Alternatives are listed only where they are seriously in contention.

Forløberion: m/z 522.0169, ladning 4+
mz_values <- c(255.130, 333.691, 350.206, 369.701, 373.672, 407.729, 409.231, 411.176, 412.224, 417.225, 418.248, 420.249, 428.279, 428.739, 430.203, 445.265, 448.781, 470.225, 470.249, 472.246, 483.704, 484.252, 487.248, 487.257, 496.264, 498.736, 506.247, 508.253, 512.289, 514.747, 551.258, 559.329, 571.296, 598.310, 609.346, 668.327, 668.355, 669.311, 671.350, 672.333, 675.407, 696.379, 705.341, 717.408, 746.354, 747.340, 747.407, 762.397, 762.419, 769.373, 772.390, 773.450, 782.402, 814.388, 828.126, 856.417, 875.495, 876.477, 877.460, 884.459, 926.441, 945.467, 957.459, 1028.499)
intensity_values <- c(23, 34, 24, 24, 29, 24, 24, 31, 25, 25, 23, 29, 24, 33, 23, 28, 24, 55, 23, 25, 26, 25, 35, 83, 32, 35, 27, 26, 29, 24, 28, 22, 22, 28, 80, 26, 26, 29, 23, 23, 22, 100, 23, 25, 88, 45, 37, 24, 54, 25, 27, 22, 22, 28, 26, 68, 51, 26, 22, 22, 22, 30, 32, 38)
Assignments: 409.231 [y3], 496.264 [y4], 609.346 [y5], 696.379 [y6], 856.417 [y7], 957.459 [y8], 1028.499 [y9], 514.747 [y9^2], 571.296 [y10^2], 470.225 [y8-H2O^2], 772.390 [y14-H2O^2], 506.247 [b5-H2O], 926.441 [b9-H2O]
Proposed peptide: IMAAHGLSYIATC[Carbamidomethyl]SISHPR - 90%
Elemental formula: C90H145N27O26S2; Precursor error: +4.3 ppm; Matched intensity: 27%; Bonds covered: 8 of 18; Protein match: Pyruvate synthase subunit PorB (NEF87_002288, A0ABY6HR71); Location: 168-186; Organism: Candidatus Lokiarchaeum; Observed mass: 2084.038 Da; Residues whose order the peaks leave open: I1-Y9, H17-R19

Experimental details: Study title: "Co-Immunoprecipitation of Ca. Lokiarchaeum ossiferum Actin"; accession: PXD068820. In terms of species, the sample is from Candidatus Lokiarchaeum ossiferum. The sample: material: formaldehyde-crosslinked cell lysate; treatment: IgG beads (control); extract: immunoprecipitation, on-bead digest. Digestion enzyme: trypsin. Source instrument: timsTOF HT.